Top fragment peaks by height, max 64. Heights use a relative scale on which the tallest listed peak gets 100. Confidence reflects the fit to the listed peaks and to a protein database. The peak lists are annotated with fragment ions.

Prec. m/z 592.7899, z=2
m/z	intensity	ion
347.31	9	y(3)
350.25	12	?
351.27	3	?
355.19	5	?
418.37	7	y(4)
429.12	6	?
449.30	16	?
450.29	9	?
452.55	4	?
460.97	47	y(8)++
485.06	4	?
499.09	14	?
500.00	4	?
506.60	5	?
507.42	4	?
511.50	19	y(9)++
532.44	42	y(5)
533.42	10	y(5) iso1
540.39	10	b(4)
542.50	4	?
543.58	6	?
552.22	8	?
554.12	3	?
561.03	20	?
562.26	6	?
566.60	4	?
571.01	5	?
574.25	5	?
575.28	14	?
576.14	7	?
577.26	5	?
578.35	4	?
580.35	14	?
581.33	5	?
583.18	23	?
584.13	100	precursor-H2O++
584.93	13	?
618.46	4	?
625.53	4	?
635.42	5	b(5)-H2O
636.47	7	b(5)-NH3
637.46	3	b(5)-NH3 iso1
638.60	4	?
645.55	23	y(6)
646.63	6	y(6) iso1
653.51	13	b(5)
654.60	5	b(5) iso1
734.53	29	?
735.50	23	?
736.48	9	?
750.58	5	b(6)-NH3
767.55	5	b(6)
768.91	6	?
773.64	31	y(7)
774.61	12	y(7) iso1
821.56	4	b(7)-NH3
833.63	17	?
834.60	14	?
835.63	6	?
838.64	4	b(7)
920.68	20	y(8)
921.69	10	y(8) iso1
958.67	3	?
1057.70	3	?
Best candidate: YTM[Oxidation]QINATAR (99%)
Mods: oxidation on M3
Error: -0.3 ppm
Backbone bonds with an ion: 7 of 9
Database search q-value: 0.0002
Stretches of unproven order: T8-R10

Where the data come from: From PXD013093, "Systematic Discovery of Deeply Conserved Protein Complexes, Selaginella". Sampled organism(s): Selaginella moellendorffii. For digestion, trypsin was used. What were the spectra measured on? Orbitrap Fusion Lumos. Fragment tolerance: 0.5 m/z.